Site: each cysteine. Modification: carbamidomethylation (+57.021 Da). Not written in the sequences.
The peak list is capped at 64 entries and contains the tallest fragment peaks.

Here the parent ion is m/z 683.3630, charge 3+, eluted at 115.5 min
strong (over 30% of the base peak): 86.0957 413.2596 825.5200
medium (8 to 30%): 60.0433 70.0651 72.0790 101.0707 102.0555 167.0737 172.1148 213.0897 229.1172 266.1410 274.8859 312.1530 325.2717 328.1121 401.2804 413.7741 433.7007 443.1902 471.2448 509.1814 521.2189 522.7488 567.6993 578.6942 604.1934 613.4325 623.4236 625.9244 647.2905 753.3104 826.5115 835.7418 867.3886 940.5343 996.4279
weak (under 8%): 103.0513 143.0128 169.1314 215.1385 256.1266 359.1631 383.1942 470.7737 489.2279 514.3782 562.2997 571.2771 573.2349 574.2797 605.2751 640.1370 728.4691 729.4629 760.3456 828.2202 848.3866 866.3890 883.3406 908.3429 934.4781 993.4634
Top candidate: IDYETMLEIDPDVILLR (99%)
Molecular formula: C92H150N20O30S
Monoisotopic mass: 2047.0547 Da
Error: +6.1 ppm
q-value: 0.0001
Ion assignments: 70.0651 [immonium P]; 72.0790 [immonium V]; 86.0957 [immonium L/I]; 102.0555 [immonium E]; 229.1172 [b2]; 312.1530 [internal PDV]; 328.1121 [internal DPD]; 401.2804 [y3]; 413.2596 [y7++]; 470.7737 [y8++]; 471.2448 [internal LEID]; 509.1814 [internal DYET]; 514.3782 [y4]; 521.2189 [b4]; 613.4325 [y5]; 728.4691 [y6]; 753.3104 [b6]; 825.5200 [y7]; 848.3866 [b7-H2O]; 866.3890 [b7]; 940.5343 [y8]

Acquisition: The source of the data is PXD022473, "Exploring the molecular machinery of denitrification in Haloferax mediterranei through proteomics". Organism: Haloferax mediterranei ATCC 33500. Experimental condition: strain: R-4 (ATCC 33500); material: membrane fraction (detergent micelles); genotype: wild type; treatment: anaerobic with 50 mM nitrate (denitrifying); time: 6 days anaerobic incubation; medium: 20% salt water with 0.5% yeast extract; extract: Triton X-100 solubilised membrane proteins; method: reversed-phase peptide LC, positive ESI QTOF, Auto MS/MS. Proteins were cut into peptides with trypsin. The experiment used CID for fragmentation.